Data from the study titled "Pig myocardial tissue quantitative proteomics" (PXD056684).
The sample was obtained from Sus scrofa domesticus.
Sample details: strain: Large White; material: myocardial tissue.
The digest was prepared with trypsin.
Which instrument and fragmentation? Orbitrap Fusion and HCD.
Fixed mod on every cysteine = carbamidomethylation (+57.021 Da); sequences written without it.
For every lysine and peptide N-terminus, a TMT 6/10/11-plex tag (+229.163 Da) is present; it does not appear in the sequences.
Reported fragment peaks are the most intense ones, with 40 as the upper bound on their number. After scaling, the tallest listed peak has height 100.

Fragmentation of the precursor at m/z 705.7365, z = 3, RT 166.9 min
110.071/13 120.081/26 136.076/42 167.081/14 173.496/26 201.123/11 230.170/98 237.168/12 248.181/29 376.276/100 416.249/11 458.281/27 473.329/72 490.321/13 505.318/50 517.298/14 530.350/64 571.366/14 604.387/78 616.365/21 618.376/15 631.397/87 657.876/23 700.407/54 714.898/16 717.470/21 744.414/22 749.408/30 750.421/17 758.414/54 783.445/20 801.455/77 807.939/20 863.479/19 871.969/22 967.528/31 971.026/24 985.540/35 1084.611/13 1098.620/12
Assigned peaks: 376.276 is y1 +K, 473.329 is y2 +P, 237.168 is y2++, 530.350 is y3 +G, 631.397 is y4 +T, 657.876 is y11++, 458.281 is b2 +LD, 571.366 is b3 +I, 700.407 is b4 +E, 801.455 is b5 +T, 985.540 is b7 +PS, 1098.620 is b8 +L, 783.445 is b5-H2O, 967.528 is b7-H2O, 201.123 is internal-SL, 230.170 is whole tag
Candidates, best first:
1. LDIETPSLEGTVTGPK 99%
Mods: only the fixed ones | Error: +0.0 ppm | Explained intensity: 55% | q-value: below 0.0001